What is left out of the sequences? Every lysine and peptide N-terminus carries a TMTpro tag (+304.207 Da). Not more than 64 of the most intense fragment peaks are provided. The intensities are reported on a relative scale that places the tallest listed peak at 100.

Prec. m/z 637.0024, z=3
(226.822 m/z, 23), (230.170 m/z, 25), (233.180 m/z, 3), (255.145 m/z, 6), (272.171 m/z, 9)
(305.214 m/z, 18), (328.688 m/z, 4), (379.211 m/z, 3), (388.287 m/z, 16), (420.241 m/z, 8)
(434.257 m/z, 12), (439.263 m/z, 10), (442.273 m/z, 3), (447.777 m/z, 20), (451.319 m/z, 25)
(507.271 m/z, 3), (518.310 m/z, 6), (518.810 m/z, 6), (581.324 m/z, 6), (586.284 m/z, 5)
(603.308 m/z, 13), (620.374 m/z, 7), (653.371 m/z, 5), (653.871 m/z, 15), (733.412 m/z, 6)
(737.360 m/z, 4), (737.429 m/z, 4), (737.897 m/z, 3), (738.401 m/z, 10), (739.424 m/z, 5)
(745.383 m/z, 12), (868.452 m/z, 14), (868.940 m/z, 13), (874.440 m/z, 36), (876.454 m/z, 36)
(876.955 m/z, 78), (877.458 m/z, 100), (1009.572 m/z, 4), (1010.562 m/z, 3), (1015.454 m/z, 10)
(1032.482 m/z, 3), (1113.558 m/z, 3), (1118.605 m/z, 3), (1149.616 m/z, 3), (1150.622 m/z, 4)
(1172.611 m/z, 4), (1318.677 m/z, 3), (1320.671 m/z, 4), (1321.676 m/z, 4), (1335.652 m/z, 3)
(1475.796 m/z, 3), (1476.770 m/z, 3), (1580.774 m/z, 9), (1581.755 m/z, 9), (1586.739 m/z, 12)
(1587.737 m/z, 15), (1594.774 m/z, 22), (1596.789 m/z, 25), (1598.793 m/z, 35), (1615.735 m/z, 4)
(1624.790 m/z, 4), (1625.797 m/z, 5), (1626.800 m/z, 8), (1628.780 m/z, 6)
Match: DSETYDW[Trp->Kynurenin]KPR
Estimated confidence: 40%
Annotated peaks: 447.78 -> y(4)^2, 305.21 -> tag ion, 745.38 -> y(9)^2, 1015.45 -> b(6), 439.26 -> y(4)-NH3^2, 272.17 -> y(2), 420.24 -> b(1), 255.15 -> y(2)-NH3, 737.36 -> b(4), 1009.57 -> y(5), 507.27 -> b(2)

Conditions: Protease used: trypsin. Instrument = Orbitrap Fusion Lumos.